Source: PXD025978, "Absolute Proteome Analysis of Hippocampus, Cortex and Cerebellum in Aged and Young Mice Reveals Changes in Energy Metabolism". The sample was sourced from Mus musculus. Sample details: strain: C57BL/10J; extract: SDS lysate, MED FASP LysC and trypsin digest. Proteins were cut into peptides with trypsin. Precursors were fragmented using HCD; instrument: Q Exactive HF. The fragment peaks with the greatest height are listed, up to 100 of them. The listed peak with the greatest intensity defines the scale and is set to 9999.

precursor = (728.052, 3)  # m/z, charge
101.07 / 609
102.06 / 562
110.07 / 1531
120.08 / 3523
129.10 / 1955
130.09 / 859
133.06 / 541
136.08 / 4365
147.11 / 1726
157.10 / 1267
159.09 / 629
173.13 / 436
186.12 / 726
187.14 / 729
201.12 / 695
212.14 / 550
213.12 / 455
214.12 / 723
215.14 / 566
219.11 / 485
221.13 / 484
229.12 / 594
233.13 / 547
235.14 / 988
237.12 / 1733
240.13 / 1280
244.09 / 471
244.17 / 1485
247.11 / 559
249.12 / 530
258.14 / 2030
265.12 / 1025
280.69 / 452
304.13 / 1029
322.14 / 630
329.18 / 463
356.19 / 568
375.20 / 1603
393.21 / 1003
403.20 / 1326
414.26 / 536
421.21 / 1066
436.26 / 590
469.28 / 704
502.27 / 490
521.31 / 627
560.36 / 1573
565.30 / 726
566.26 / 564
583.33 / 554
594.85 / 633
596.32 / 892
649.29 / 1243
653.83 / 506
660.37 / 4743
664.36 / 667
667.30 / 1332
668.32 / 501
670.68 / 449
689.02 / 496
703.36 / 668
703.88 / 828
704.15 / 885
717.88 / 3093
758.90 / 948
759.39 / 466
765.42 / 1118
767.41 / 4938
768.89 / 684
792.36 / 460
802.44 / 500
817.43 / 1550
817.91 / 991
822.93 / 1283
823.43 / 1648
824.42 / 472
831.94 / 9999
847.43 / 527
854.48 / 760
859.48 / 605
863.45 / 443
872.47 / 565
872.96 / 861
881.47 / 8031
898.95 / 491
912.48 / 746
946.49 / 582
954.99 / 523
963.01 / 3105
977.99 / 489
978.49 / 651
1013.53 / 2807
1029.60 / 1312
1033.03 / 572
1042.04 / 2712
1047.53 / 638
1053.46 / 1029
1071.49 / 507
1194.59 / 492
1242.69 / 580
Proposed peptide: VGTYVEVDMFGLPVDTRRK
Assignment confidence: 0.99
Modified residues: none
Formula: C97H156N26O29S
Calculated monoisotopic mass: 2181.1252 Da
Intensity explained: 65%
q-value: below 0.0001
Peak annotations:
y14++ 831.94
y15++ 881.47
y13++ 767.41
y11++ 660.37
imm(Y) 136.08
imm(F) 120.08
y16++ 963.01
y12++ 717.88
y17++ 1013.53
y18++ 1042.04
b3 258.14
a2 129.10
internal TY-CO 237.12
y1 147.11
y14-NH3++ 823.43
y4 560.36
b4-H2O 403.20
y14-H2O++ 822.93
b3-H2O 240.13
b2 157.10
b4 421.21
internal GTY-H2O 304.13
internal TY 265.12
a4 393.21
y13-NH3++ 758.90
y15-NH3++ 872.96
y1-NH3 130.09
y7-NH3 854.48
internal VE-CO 201.12
y10++ 594.85
internal GTY 322.14
y9++ 521.31
internal VE 229.12
y7++ 436.26
y18-H2O++ 1033.03
y15-H2O++ 872.47
imm(E) 102.06
internal TY-H2O 247.11
b5-H2O 502.27
y4++ 280.69